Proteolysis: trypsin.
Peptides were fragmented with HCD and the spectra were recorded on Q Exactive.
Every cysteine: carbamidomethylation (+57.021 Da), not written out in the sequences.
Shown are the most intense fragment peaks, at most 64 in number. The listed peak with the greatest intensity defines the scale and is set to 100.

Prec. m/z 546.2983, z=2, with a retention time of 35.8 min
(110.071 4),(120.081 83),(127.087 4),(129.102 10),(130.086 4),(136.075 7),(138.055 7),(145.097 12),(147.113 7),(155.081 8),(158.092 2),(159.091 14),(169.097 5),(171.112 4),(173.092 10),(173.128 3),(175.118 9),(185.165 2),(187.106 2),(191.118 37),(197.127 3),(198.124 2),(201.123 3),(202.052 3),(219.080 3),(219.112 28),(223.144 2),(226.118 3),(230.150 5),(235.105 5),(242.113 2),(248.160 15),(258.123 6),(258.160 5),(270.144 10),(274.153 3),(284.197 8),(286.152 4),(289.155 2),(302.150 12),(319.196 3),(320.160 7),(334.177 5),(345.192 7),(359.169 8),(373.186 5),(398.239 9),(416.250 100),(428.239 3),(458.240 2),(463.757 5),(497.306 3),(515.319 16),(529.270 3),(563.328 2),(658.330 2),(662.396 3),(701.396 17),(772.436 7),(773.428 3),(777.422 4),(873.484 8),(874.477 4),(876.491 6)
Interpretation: FATAWVPATK
ID confidence: secure, 99%
Mass error: +0.8 ppm
Intensity explained: 80%
Bonds covered: 8 of 9
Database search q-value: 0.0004
Assigned peaks:
y1+ +K	147.113
y2+ +T	248.160
y3+ +A	319.196
y4+ +P	416.250
y5+ +V	515.319
y5++	258.160
y6+ +W	701.396
y7+ +A	772.436
y8+ +T	873.484
b2+ +FA	219.112
b3+ +T	320.160
y1-H2O+	129.102
y1-NH3+	130.086
y2-H2O+	230.150
y4-H2O+	398.239
y5-H2O+	497.306
y8-H2O++	428.239
y9-H2O++	463.757
b3-H2O+	302.150
b4-H2O+	373.186
b6-H2O+	658.330
a2+	191.118
int. AT-CO	145.097
int. AT-H2O	155.081
int. PA	169.097
int. AT	173.092
int. VP	197.127
int. AW	258.123
int. PAT	270.144
int. WV	286.152
int. TAW	359.169
int. TAWV	458.240
imm(F)	120.081
imm(W)	159.091